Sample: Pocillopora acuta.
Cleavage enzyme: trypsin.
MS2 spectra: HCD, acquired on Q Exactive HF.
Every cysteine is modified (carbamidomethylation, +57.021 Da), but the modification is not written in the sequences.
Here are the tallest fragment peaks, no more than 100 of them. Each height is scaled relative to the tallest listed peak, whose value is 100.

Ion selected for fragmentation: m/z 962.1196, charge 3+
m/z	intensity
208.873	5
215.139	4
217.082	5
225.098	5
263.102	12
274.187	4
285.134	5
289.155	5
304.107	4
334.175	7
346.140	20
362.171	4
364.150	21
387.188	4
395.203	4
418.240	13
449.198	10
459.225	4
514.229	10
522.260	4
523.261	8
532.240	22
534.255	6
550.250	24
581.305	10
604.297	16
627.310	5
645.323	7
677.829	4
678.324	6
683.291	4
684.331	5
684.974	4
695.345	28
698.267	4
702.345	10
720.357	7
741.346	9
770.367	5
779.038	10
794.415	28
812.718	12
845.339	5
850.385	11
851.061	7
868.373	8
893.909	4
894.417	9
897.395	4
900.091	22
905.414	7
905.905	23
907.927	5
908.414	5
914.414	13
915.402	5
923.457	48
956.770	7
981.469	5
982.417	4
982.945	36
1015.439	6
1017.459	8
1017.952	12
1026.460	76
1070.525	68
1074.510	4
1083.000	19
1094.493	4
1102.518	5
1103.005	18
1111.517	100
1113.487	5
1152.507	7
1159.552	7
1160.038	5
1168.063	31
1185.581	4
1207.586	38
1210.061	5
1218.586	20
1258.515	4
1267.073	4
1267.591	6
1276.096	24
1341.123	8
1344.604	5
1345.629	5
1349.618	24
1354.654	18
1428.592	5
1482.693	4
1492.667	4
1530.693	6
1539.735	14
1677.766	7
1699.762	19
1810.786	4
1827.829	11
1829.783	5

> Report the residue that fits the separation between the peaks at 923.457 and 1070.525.
The observed gap, 147.068, agrees with the residue mass of phenylalanine (F), 147.068.

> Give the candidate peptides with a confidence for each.
SVFDTIGISHQCGQFHFEVNYGSVR
Est. probability: 99%
Other candidates: none

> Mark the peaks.
1111.517 y19++; 1026.460 y17++; 1070.525 y9; 923.457 y8; 1207.586 y10; 982.945 y16++; 1168.063 y20++; 695.345 y6; 794.415 y7; 1276.096 y22++; 550.250 b5; 1349.618 y23++; 905.905 y15-NH3++; 900.091 y23+++; 532.240 b5-H2O; 364.150 internal FDT; 1218.586 y21++; 346.140 internal FDT-H2O; 1699.762 y14; 1083.000 y18++; 1354.654 y11; 1103.005 y19-NH3++; 604.297 y10++; 1539.735 y13; 914.414 y15++; 418.240 y4; 263.102 internal FD; 1017.952 y17-NH3++; 850.385 y14++; 1827.829 y15; 581.305 y5; 449.198 b4; 702.345 b7-H2O; 1017.459 y17-H2O++; 1341.123 y23-NH3++; 1677.766 b15; 1159.552 y20-NH3++; 851.061 y22+++; 720.357 b7; 645.323 b6-H2O; 334.175 b3; 905.414 y15-H2O++; 1267.591 y22-NH3++; 678.324 y6-NH3; 1530.693 b14; 217.082 internal DT; 225.098 internal SH; 1210.061 y21-NH3++; 1345.629 b12; 1102.518 y19-H2O++; 770.367 y13++; 907.927 b16++; 285.134 internal FH; 215.139 internal TI; 362.171 internal VFD; 677.829 y11++; 387.188 internal DTIG; 1810.786 y15-NH3; 1185.581 b11; 395.203 internal GISH; 1267.073 y22-H2O++; 274.187 y2